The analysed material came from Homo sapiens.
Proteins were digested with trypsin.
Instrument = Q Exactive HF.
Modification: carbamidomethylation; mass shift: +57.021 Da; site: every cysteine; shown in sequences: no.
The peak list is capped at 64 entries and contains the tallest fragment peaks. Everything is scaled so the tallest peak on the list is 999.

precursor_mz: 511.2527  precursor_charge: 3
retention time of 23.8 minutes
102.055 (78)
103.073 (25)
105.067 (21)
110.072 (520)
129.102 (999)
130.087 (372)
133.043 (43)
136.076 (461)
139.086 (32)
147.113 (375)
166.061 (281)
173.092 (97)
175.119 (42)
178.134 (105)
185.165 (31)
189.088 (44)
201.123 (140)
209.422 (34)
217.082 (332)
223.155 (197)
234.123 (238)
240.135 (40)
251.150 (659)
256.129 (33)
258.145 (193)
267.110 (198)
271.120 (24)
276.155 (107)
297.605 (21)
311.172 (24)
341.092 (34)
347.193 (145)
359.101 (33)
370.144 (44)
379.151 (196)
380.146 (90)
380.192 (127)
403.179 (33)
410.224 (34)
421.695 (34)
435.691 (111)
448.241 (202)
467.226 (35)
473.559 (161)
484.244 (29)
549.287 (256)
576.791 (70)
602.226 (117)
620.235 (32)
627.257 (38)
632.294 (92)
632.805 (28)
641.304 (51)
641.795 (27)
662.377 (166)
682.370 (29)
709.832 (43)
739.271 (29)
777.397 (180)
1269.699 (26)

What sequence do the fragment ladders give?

Converting the precursor at m/z 511.2527 (3+) to neutral mass gives 1530.736 Da.

y ladder from the C-terminus, baseline water + proton = 19.018:
y1 147.113: +128.095 = K
y2 276.155: +129.042 = E
y3 347.193: +71.038 = A
y4 448.241: +101.048 = T
y5 549.287: +101.046 = T
y6 662.377: +113.090 = L/I
y7 777.397: +115.020 = D
Subtracting the last y ion from MH+: 754.35 = an open gap

Stepping through the b ions from the N-terminus, beginning from a proton (1.007):
b2 251.150: +250.143 = a gap (could be H + L/I, in either order)
b3 380.192: +129.042 = E
b4 467.226: +87.034 = S
b5 627.257: +160.031 = C(+57.02)

Between the cleavages of b 627.257 and y 777.397, by the precursor mass: 128.10 = K

These singly charged ions give only part of the sequence: (250.143 Da)ESCKDLTTAEK. Mass does not tell L from I, so L stands for either.

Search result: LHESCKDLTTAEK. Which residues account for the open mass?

250.143 Da is LH, whose residues add up to 250.143.
The peptide's calculated mass is 1530.735 Da.

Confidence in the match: 0.99
Peak identities:
| m/z | ion |
|---|---|
| 147.113 | y1 |
| 276.155 | y2 |
| 347.193 | y3 |
| 448.241 | y4 |
| 549.287 | y5 |
| 662.377 | y6 |
| 777.397 | y7 |
| 641.304 | y11 2+ |
| 709.832 | y12 2+ |
| 473.559 | y12 3+ |
| 251.150 | b2 |
| 380.192 | b3 |
| 467.226 | b4 |
| 627.257 | b5 |
| 435.691 | b7 2+ |
| 129.102 | y1-H2O |
| 130.087 | y1-NH3 |
| 258.145 | y2-H2O |
| 632.294 | y11-H2O 2+ |
| 223.155 | a2 |
| 173.092 | int. TA |
| 189.088 | int. ES-CO |
| 217.082 | int. ES |
| 267.110 | int. HE |
| 102.055 | immonium E |
| 110.072 | immonium H |
| 133.043 | immonium C(cam) |